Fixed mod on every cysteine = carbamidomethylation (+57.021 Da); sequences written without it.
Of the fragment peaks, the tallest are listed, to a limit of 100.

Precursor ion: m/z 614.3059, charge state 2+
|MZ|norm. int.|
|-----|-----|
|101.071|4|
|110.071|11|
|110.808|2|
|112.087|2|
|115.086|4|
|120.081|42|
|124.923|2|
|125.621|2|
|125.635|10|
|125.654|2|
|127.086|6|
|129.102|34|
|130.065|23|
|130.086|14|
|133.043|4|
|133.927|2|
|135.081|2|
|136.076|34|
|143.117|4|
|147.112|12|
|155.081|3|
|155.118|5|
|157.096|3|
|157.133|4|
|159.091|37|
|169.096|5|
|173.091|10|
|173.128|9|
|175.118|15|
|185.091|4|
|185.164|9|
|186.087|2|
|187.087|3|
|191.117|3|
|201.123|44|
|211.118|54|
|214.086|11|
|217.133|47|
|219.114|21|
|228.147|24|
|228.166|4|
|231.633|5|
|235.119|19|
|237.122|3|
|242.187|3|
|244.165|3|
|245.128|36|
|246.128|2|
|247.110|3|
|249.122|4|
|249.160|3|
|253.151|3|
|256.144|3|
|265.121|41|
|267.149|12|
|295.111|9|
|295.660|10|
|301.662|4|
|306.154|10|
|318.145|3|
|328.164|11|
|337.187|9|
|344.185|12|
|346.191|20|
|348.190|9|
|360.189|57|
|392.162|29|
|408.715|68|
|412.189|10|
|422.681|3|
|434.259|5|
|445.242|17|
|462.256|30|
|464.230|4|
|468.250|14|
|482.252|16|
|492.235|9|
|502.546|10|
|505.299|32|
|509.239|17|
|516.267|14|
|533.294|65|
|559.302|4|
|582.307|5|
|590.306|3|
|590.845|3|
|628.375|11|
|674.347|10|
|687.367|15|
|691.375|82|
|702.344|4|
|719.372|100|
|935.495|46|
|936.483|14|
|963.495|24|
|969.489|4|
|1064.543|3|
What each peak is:
* 265.121 = y2
* 412.189 = y3
* 509.239 = y4
* 228.147 = b2
* 462.256 = b4
* 533.294 = b5
* 267.149 = b5^2+
* 719.372 = b6
* 360.189 = b6^2+
* 408.715 = b7^2+
* 963.495 = b8
* 482.252 = b8^2+
* 201.123 = y2-64
* 247.110 = y2-18
* 348.190 = y3-64
* 445.242 = y4-64
* 211.118 = b2-17
* 516.267 = b5-17
* 702.344 = b6-17
* 434.259 = a4
* 505.299 = a5
* 691.375 = a6
* 935.495 = a8
* 582.307 = prec-64^2+
* 217.133 = PF-28 internal
* 235.119 = PH internal
* 245.128 = PF internal
* 295.111 = FM[Oxidation] internal
* 306.154 = PHA internal
* 392.162 = PFM[Oxidation] internal
* 492.235 = PHAW internal
* 110.071 = imm H
* 112.087 = imm R-17
* 120.081 = imm F
* 159.091 = imm W
Likeliest peptide: ARPHAWPFM[Oxidation]V
Certainty: 99%
Mods: oxidation on M9 | Elemental formula: C58H82N16O12S | Theoretical neutral mass: 1226.6019 Da | Explained intensity: 69% | Backbone bonds with an ion: 6 of 9 | Protein: Neutrophil elastase (ELANE, P08246) | Taxon: Homo sapiens

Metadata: The study's record names Mycobacterium tuberculosis and Homo sapiens. The protease here was trypsin. Recorded with HCD fragmentation (instrument: Q Exactive).